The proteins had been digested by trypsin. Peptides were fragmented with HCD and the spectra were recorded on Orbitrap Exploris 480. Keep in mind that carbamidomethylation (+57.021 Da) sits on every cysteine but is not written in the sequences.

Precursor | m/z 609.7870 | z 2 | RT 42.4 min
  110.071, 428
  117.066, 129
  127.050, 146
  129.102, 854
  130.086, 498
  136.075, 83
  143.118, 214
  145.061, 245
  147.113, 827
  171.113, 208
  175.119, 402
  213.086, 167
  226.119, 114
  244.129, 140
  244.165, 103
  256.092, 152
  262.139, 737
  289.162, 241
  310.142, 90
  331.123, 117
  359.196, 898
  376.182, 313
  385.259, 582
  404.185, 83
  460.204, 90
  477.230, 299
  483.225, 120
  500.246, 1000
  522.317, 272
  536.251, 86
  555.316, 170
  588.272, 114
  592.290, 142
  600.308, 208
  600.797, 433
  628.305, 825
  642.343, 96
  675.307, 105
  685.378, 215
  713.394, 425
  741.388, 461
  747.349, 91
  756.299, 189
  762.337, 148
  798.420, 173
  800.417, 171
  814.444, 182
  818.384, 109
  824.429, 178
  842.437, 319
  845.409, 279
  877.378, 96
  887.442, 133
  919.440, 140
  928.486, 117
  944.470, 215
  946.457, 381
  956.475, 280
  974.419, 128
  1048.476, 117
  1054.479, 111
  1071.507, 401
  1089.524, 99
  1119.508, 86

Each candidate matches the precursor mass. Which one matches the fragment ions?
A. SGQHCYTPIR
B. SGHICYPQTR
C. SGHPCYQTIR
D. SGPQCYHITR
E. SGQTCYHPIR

E, sequence SGQTCYHPIR. Matching the b and y ions to the spectrum gives 4 for A, 2 for B, 2 for C, 2 for D and 7 for E.

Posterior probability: 99%
Fragment assignments: 175.119 = y1; 385.259 = y3; 522.317 = y4; 685.378 = y5; 845.409 = y6; 946.457 = y7; 145.061 = b2; 127.050 = b2-H2O; 256.092 = b3-NH3; 117.066 = a2; 110.071 = immonium H; 136.075 = immonium Y
Probable second peptide in the scan: GSEGSGTSPVPDK (2+), giving 147.113 = y1; 262.139 = y2; 331.123 = b4; 555.316 = y5; 642.343 = y6; 800.417 = y8; 887.442 = y9; 944.470 = y10